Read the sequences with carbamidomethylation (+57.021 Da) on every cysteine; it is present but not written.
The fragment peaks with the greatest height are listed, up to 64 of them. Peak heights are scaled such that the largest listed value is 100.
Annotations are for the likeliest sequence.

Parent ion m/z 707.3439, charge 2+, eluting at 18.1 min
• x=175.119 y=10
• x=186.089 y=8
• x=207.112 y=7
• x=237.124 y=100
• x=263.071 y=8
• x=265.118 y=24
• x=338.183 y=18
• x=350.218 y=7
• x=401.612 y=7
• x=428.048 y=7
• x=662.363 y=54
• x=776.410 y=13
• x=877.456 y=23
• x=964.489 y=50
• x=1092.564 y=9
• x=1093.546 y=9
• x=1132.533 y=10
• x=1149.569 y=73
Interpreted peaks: 175.12 (y1), 338.18 (y2), 662.36 (y5), 776.41 (y6), 877.46 (y7), 964.49 (y8), 1092.56 (y9), 1149.57 (y10), 265.12 (b2), 1132.53 (y10-17), 237.12 (a2), 186.09 (internal GQ)
Top candidate: TYGQSTNPQVYR
Probability correct: 0.99
Other candidates: none
Modified residues: none; Matched intensity: 89%; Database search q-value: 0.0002; Order taken from the database: T1-Y2, P8-V10

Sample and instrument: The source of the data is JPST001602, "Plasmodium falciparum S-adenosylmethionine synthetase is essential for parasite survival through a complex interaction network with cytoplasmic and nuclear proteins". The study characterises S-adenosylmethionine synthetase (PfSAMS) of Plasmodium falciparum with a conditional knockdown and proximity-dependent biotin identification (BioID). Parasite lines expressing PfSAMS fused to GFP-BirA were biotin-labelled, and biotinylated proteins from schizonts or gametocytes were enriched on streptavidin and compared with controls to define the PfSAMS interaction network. Experimental condition: organism: Plasmodium falciparum; strain: NF54; extract: streptavidin pull-down of biotinylated proteins; method: nanoLC-MS/MS Orbitrap Exploris 480 DDA positive mode. Digestion protease: trypsin. Fragmentation mode: HCD.